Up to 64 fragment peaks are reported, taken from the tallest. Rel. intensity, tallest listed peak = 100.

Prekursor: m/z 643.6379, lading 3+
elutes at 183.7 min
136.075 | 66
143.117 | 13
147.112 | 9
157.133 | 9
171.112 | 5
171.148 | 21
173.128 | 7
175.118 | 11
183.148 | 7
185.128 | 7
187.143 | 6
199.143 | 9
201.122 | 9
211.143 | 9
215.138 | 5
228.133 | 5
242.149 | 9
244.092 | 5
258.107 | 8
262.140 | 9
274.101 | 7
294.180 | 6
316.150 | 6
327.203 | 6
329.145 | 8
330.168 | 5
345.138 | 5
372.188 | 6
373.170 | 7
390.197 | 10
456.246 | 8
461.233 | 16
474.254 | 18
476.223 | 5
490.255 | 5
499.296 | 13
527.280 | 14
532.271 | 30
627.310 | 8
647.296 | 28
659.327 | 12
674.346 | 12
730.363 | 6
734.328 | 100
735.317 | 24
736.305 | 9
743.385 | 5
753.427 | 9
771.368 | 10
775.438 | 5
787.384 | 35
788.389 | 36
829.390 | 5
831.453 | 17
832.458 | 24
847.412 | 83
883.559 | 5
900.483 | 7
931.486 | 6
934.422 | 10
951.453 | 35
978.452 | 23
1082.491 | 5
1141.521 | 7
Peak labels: 136.075 = imm Y; 147.112 = y1; 171.148 = a2; 173.128 = LS-CO internal; 199.143 = b2; 201.122 = LS internal; 228.133 = VQ internal; 244.092 = QD internal; 258.107 = QE internal; 262.140 = y2; 274.101 = SDA internal; 316.150 = LSD internal; 327.203 = b3; 329.145 = QEA internal; 345.138 = SDAA internal; 372.188 = y3-H2O; 373.170 = y3-NH3; 390.197 = y3; 456.246 = b4; 461.233 = y4; 527.280 = b5; 532.271 = y5; 647.296 = y6; 674.346 = b6; 734.328 = y7; 771.368 = b7-NH3; 788.389 = b7; 847.412 = y8; 934.422 = b8-NH3; 951.453 = b8; 978.452 = y9; 1082.491 = b9; 1141.521 = y10
Possible peptides: {"VVQEAFNYMLSDAAQDK": 0.99}
Monoisotopic mass: 1927.8986 Da | Matched intensity: 67% | Stretches of unproven order: none

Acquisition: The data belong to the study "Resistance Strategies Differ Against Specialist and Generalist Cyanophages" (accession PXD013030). Enzymatic digestion was performed using trypsin. Acquisition: HCD on Q Exactive.